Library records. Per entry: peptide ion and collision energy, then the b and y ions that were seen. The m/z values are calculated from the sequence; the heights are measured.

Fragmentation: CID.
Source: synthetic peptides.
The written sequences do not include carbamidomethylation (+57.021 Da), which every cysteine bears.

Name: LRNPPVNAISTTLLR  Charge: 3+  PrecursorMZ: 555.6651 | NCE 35
175.119	1	y1
288.203	6	y2
339.208	2	b6++
384.235	2	b3
396.230	4	b7++
401.287	8	y3
402.253	4	y7++
431.748	35	b8++
437.771	1	y8++
488.290	52	b9++
494.793	5	y9++
502.335	11	y4
531.806	25	b10++
544.327	100	y10++
582.330	4	b11++
603.382	15	y5
632.854	6	b12++
677.409	5	b6
689.396	8	b13++
690.414	57	y6
745.938	6	b14++
791.452	2	b7
803.499	8	y7
862.489	10	b8
874.536	2	y8
975.573	1	b9
988.579	1	y9

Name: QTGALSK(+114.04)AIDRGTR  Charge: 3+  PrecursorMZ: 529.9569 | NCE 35
175.119	2	y1
230.114	3	b2
245.148	25	y4++
302.662	7	y5++
333.188	3	y3
358.172	1	b4
359.204	11	y6++
394.722	17	y7++
400.717	2	b7++
436.235	3	b8++
471.256	14	b5
489.289	6	y4
492.777	2	b9++
515.791	25	y8++
550.291	3	b10++
559.307	100	y9++
615.849	63	y10++
628.341	2	b11++
651.368	5	y11++
656.852	2	b12++
679.879	71	y12++
707.376	13	b13++
730.402	7	y13++
1099.574	1	b10

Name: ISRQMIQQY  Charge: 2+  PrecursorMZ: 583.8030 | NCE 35
182.081	21	y1
201.123	4	b2
310.140	14	y2
357.224	5	b3
365.207	1	b6++
429.237	6	b7++
438.198	24	y3
483.745	17	y7++
485.283	9	b4
493.266	100	b8++
527.261	12	y8++
551.282	21	y4
616.324	14	b5
682.323	3	y5
729.408	55	b6
810.381	4	y6
857.466	45	b7
966.483	4	y7
985.525	12	b8

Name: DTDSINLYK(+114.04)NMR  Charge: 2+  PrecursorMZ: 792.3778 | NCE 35
306.159	6	y2
332.109	3	b3
419.141	11	b4
420.202	32	y3
469.747	2	y6++
526.769	5	y7++
532.225	7	b5
582.780	2	b9++
583.311	5	y8++
626.827	23	y9++
646.268	9	b6
662.340	51	y4
684.340	18	y10++
705.322	1	b11++
759.352	28	b7
825.404	85	y5
922.415	12	b8
938.488	33	y6
1052.531	100	y7
1164.553	11	b9
1165.615	13	y8
1252.647	4	y9
1278.596	2	b10
1367.674	2	y10
1409.637	5	b11

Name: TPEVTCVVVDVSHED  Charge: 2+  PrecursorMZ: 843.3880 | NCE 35
263.087	4	y2
328.150	17	b3
400.146	19	y3
427.219	13	b4
450.209	1	y8++
487.178	18	y4
499.743	2	y9++
528.266	14	b5
586.247	25	y5
630.282	2	y11++
679.816	6	y12++
688.297	11	b6
701.274	77	y6
712.348	16	b13++
744.338	9	y13++
776.869	100	b14++
787.365	54	b7
792.864	21	y14++
800.342	63	y7
886.434	33	b8
899.411	62	y8
985.502	38	b9
998.479	29	y9
1100.529	29	b10
1158.510	36	y10
1199.598	22	b11
1259.557	78	y11
1286.630	8	b12
1358.626	16	y12
1423.689	20	b13
1487.668	7	y13

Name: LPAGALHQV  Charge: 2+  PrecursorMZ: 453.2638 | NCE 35
211.144	9	b2
246.145	3	y2
282.181	4	b3
339.203	4	b4
348.195	4	y7++
383.204	4	y3
394.724	29	b8++
396.722	100	y8++
410.240	3	b5
496.288	5	y4
523.324	2	b6
567.325	3	y5
624.346	11	y6
660.383	15	b7
695.383	25	y7
792.436	6	y8

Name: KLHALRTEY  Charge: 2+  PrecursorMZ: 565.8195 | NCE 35
182.081	3	y1
242.186	6	b2
379.245	5	b3
410.761	3	b7++
412.171	1	y3
445.230	100	y7++
450.282	5	b4
475.283	27	b8++
501.772	22	y8++
681.357	16	y5
719.468	3	b6
752.394	36	y6
820.515	2	b7
889.453	27	y7
949.558	3	b8
1002.537	11	y8

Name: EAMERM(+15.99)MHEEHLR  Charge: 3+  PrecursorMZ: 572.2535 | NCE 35
175.119	8	y1
288.203	6	y2
342.177	3	y5++
410.707	14	y6++
425.262	17	y3
461.170	8	b4
476.227	11	y7++
516.707	14	b8++
549.745	42	y8++
554.305	100	y4
581.228	3	b9++
627.795	17	y9++
645.749	6	b10++
683.347	44	y5
692.316	11	y10++
714.279	6	b11++
757.837	19	y11++
764.307	3	b6
770.821	8	b12++
793.355	6	y12++
820.406	8	y6
895.347	6	b7

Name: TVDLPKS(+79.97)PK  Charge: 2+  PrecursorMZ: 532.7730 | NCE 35
201.123	41	b2
244.166	50	y2
270.133	3	y4++
316.150	66	b3
318.659	6	y5++
327.695	2	b6++
375.202	3	y6++
411.164	17	y3
429.234	23	b4
432.715	66	y7++
459.720	12	b8++
482.249	10	y8++
526.287	5	b5
539.259	3	y4
636.312	100	y5
654.382	9	b6
749.396	23	y6
821.380	20	b7
864.423	77	y7
918.433	1	b8

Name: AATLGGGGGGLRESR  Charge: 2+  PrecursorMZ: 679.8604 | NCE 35
244.129	16	b3
262.151	61	y2
387.714	2	y7++
391.194	12	y3
414.235	2	b5
416.225	2	y8++
444.736	4	y9++
471.256	3	b6
473.247	9	y10++
484.767	2	b12++
501.757	8	y11++
528.278	6	b7
547.295	2	y4
549.289	10	b13++
558.299	17	y12++
585.299	6	b8
592.805	6	b14++
608.823	17	y13++
642.321	3	b9
644.342	11	y14++
660.379	2	y5
717.400	4	y6
774.422	3	y7
831.443	8	y8
888.465	2	y9
945.486	4	y10
968.527	16	b12
1002.508	11	y11
1097.570	100	b13
1115.592	6	y12
1184.602	14	b14

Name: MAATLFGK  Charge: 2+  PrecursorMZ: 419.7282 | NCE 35
147.113	1	y1
203.085	31	b2
204.134	5	y2
274.122	11	b3
351.203	7	y3
375.170	4	b4
464.287	7	y4
488.254	2	b5
565.334	18	y5
635.322	2	b6
636.372	100	y6
707.409	46	y7

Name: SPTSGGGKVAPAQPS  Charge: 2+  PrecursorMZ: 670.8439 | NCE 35
203.103	19	y2
331.161	2	y3
336.669	1	b8++
373.172	1	b4
430.193	1	b5
470.248	2	b11++
499.251	46	y5
544.236	2	b7
569.796	36	b13++
570.288	47	y6
578.801	2	y13++
618.323	14	b14++
627.328	5	y14++
771.400	8	b9
797.452	1	y8
842.437	57	b10
854.473	3	y9
911.495	4	y10
939.489	1	b11
968.516	4	y11
1010.527	8	b12
1055.548	3	y12
1138.585	100	b13